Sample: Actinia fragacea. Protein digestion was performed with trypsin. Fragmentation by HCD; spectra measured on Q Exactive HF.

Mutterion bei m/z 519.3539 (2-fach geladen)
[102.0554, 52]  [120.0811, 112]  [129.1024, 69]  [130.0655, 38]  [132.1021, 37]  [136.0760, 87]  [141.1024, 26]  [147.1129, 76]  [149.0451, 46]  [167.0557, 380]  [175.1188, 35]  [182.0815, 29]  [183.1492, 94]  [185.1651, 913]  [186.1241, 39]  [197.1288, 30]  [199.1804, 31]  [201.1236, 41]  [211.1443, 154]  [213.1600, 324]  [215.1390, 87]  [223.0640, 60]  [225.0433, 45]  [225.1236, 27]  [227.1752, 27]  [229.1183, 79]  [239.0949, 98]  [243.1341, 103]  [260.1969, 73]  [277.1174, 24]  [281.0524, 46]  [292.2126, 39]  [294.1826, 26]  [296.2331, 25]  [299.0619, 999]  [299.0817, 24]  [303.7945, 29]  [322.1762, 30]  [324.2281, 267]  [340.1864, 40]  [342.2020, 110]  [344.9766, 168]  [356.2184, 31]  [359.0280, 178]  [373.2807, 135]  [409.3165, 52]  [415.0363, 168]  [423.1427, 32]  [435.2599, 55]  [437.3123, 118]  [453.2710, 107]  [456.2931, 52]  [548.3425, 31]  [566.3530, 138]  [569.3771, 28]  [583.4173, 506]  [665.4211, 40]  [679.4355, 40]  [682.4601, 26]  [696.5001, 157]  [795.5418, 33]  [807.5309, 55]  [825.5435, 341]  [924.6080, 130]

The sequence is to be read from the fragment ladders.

The precursor is at m/z 519.3539, its charge is 2+, and its neutral mass is 1036.693 Da.

y ions read from the C-terminal end; the starting point is water plus a proton (19.018):
y1 147.1129: +128.0951 = K
y2 260.1969: +113.0840 = L/I
y3 373.2807: +113.0838 = L/I
y5 583.4173: +210.1366 = possibly L/I + P (order not shown)
y6 696.5001: +113.0828 = L/I
y7 825.5435: +129.0434 = E
y8 924.6080: +99.0645 = V
Whole peptide (MH+) minus the last y ion: 113.09 = L/I

Starting from a proton (1.007), the b series reads from the N-terminus:
b2 213.1600: +212.1527 = possibly L/I + V (order not shown)
b3 342.2020: +129.0420 = E
b 665.4211: +323.2191 = an unresolved gap
Gap between the last b ion and the whole peptide (MH+, less water): 354.27 = an unresolved gap

These steps get as far as LVEL<210.1366>LLK, leaving the gaps open. L is written for L/I.

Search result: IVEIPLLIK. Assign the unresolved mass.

Gap 210.1366 -> PL (210.137)
Its calculated mass is 1036.690 Da, and the precursor gives 1036.693.

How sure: almost certain
Fragment ions: 147.1129 (y1); 260.1969 (y2); 373.2807 (y3); 583.4173 (y5); 292.2126 (y5++); 696.5001 (y6); 825.5435 (y7); 924.6080 (y8); 213.1600 (b2); 342.2020 (b3); 665.4211 (b6); 129.1024 (y1-H2O); 807.5309 (y7-H2O); 185.1651 (a2); 322.1762 (int EIP-H2O); 324.2281 (int IPL); 340.1864 (int EIP); 437.3123 (int IPLL); 453.2710 (int EIPL); 102.0554 (immonium E)